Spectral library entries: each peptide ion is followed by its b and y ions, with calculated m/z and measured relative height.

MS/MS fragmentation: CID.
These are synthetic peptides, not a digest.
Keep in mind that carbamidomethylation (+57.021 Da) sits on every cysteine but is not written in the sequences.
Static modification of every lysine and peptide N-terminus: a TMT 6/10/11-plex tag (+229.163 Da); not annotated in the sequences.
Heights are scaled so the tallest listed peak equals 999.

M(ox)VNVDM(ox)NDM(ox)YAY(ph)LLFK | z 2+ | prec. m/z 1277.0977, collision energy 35
376.2757	150	y1
377.2056	50	b1
476.2740	70	b2
523.3442	230	y2
590.3170	90	b3
636.4282	180	y3
687.3425	20	y8++
689.3854	130	b4
744.8560	10	y9++
749.5123	170	y4
804.4123	559	b5
875.3951	10	y11++
932.9086	10	y12++
951.4477	50	b6
982.4429	20	y13++
992.5419	140	y5
1039.4644	20	y14++
1063.5791	160	y6
1065.4906	90	b7
1088.9985	60	y15++
1180.5176	999	b8
1226.6423	230	y7
1327.5530	80	b9
1373.6777	460	y8
1488.7047	90	y9
1490.6163	50	b10
1561.6534	50	b11
1602.7477	70	y10
1749.7831	310	y11
1804.6831	50	b12
1864.8099	110	y12
1917.7671	30	b13
1963.8784	40	y13

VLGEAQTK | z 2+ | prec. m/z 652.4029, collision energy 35
329.2386	500	b1
376.2757	290	y1
403.2345	20	y5++
442.3227	420	b2
477.3234	250	y2
488.2873	30	y7++
499.3441	160	b3
605.3820	250	y3
628.3867	500	b4
676.4191	509	y4
699.4238	180	b5
805.4617	170	y5
827.4824	250	b6
862.4832	719	y6
928.5301	170	b7
975.5672	999	y7

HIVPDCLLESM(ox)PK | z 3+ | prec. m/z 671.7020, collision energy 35
354.2016	20	y4++
376.2757	40	y1
473.3285	849	y2
475.2649	30	y6++
476.2496	10	b6++
532.7916	50	b7++
579.3816	70	b3
589.3337	100	b8++
611.8223	10	y8++
620.3639	80	y3
653.8550	190	b9++
697.3710	170	b10++
707.3959	110	y4
717.8621	50	y10++
770.8887	999	b11++
791.4613	10	b5
819.4151	10	b12++
836.4385	50	y5
949.5226	20	y6
1064.5760	20	b7
1177.6600	20	b8
1306.7026	20	b9

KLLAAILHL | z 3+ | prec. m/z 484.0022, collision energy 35
269.1608	110	y2
350.7597	20	b2++
382.2449	20	y3
407.3018	40	b3++
442.8203	110	b4++
534.8809	649	b6++
591.4229	999	b7++
637.4032	10	y6
659.9524	50	b8++

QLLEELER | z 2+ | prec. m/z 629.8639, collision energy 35
304.1616	30	y2
358.2288	460	b1
417.2456	619	y3
471.3128	340	b2
546.2882	619	y4
584.3969	380	b3
675.3308	140	y5
713.4395	789	b4
788.4149	290	y6
842.4821	999	b5
901.4989	509	y7
955.5662	360	b6
1084.6088	689	b7

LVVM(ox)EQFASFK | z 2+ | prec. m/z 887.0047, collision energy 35
343.2543	599	b1
376.2757	400	y1
442.3227	999	b2
523.3442	400	y2
541.3911	799	b3
610.3762	599	y3
681.4133	599	y4
817.4691	200	b5
828.4817	599	y5
956.5403	400	y6
1085.5829	400	y7
1092.5961	200	b7
1163.6332	200	b8
1232.6183	200	y8
1331.6866	400	y9
1430.7551	200	y10

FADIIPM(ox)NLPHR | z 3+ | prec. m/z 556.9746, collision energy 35
175.1190	10	y1
409.2306	220	y3
440.7265	999	y7++
497.2686	30	y8++
522.3147	20	y4
563.3027	60	b3
636.3576	50	y5
676.3867	390	b4
747.9025	50	b11++
783.3930	20	y6
789.4708	649	b5
880.4458	330	y7

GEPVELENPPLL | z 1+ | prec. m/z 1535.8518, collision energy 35
439.2915	20	y4
513.2870	20	b3
612.3555	60	b4
682.3770	20	y6
741.3980	220	b5
854.4821	160	b6
983.5247	390	b7
1097.5676	999	b8
1120.6249	40	y10
1194.6204	160	b9
1291.6731	10	b10
1404.7572	190	b11